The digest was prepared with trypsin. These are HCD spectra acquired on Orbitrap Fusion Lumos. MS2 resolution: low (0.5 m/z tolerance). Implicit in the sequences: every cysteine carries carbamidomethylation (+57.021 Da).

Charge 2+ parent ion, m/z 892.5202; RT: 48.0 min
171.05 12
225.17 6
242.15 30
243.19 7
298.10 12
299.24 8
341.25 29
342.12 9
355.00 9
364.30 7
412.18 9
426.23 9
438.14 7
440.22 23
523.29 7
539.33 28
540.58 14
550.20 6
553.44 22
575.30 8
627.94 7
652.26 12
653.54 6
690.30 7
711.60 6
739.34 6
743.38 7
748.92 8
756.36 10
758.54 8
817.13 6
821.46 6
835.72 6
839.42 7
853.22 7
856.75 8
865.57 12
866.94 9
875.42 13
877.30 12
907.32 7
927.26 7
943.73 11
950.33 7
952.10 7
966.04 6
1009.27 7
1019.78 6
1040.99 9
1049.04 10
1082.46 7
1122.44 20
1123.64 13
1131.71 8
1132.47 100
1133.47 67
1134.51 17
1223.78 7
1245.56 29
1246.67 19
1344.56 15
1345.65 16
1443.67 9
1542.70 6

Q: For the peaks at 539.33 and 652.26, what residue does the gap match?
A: The step is 112.93; leucine or isoleucine (L/I) has residue mass 113.08 and matches it.

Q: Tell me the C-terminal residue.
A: That is arginine (R).

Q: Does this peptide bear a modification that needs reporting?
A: Yes (a heavy SILAC label on R18).

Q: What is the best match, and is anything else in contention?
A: IQVVVLPASGASSPPPVR[Label:13C(6)15N(4)]
Chance of being right: 99%

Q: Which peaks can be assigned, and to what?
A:
| m/z | ion |
|---|---|
| 1132.47 | y12 |
| 1133.47 | y12 M+1 |
| 242.15 | b2 |
| 341.25 | b3 |
| 1245.56 | y13 |
| 539.33 | b5 |
| 440.22 | b4 |
| 1122.44 | b12 |
| 1246.67 | y13 M+1 |
| 1345.65 | y14 M+1 |
| 1344.56 | y14 |
| 652.26 | b6 |
| 877.30 | y9 |
| 412.18 | a4 |
| 1443.67 | y15 |
| 575.30 | y5 |
| 364.30 | y3-NH3 |
| 907.32 | b9 |
| 1542.70 | y16 |
| 225.17 | b2-NH3 |